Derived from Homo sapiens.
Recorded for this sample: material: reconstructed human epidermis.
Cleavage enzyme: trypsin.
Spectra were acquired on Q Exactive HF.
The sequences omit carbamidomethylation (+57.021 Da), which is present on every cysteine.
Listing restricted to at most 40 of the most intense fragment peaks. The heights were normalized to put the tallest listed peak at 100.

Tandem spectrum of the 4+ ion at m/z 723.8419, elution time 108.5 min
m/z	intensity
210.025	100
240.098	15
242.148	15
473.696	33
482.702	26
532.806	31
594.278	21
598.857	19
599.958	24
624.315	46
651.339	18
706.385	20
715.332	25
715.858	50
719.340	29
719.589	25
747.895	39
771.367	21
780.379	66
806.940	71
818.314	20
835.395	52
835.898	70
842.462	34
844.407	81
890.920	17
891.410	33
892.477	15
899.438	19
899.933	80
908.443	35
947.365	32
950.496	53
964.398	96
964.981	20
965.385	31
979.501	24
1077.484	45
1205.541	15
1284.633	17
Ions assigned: y10(2+) 651.339 | y11(2+) +E 715.858 | y12(2+) +E 780.379 | y13(2+) +Q 844.407 | y14(2+) +Q 908.443 | y15(2+) +L 964.981 | b7 964.398 | b7(2+) 482.702 | b8 +L 1077.484 | b9 +Q 1205.541 | y10-17 1284.633 | y12-18(2+) 771.367 | y13-17(2+) 835.898 | y14-18(2+) 899.438 | y14-17(2+) 899.933 | b7-17 947.365 | b7-18(2+) 473.696 | p-18(4+) 719.340 | p-17(4+) 719.589 | internal LQ 242.148
Suggested sequence: QYREEEELQQEEEQLLREEQEK [0.90]
Molecular formula: C120H190N34O49
Calculated monoisotopic mass: 2891.3421 Da
Precursor error: -1.2 ppm
Share of listed intensity explained: 54%
Bond coverage: 6 of 21
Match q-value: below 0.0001
Protein match: Trichohyalin (TCHH, Q07283)
Location: 1169-1190
Protein's organism: Homo sapiens
Residues the ladder does not order: Q1-E7, E13-K22